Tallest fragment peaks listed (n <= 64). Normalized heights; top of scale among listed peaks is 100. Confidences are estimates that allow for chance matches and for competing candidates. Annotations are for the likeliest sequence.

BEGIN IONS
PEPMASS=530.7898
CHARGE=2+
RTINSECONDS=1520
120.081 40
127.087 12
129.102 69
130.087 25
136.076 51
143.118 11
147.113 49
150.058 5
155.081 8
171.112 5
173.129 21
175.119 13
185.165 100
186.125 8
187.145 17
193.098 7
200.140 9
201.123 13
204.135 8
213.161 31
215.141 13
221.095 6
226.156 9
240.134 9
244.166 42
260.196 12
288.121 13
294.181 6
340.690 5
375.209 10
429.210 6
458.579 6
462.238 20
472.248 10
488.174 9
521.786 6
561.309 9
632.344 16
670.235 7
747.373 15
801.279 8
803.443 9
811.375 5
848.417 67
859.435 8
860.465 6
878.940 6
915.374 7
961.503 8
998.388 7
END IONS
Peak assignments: 147.113 is y1 +K; 244.166 is y2 +P; 375.209 is y3 +M; 462.238 is y4 +S; 561.309 is y5 +V; 632.344 is y6 +A; 747.373 is y7 +D; 848.417 is y8 +T; 961.503 is y9 +L; 213.161 is b2 +VL; 129.102 is y1-18; 130.087 is y1-17; 226.156 is y2-18; 472.248 is y9-18^2; 185.165 is a2; 521.786 is prec-18^2; 143.118 is int(AV-28); 171.112 is int(AV); 187.145 is int(LT-28); 215.141 is int(LT); 288.121 is int(TDA)
ID: VLTDAVSMPK [0.99]
Modifications: none; Molecular formula: C46H81N11O15S; Theoretical neutral mass: 1059.5634 Da; Mass error: +1.5 ppm; Neutral mass: 1059.565 Da; Cleavage: one end was not made by the enzyme

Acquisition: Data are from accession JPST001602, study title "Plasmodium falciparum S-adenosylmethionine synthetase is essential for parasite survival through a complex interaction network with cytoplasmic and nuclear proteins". Sample details: organism: Plasmodium falciparum; strain: NF54; extract: streptavidin pull-down of biotinylated proteins; method: nanoLC-MS/MS Orbitrap Exploris 480 DDA positive mode. Proteins were subjected to digestion with trypsin. Method used for fragmentation: HCD.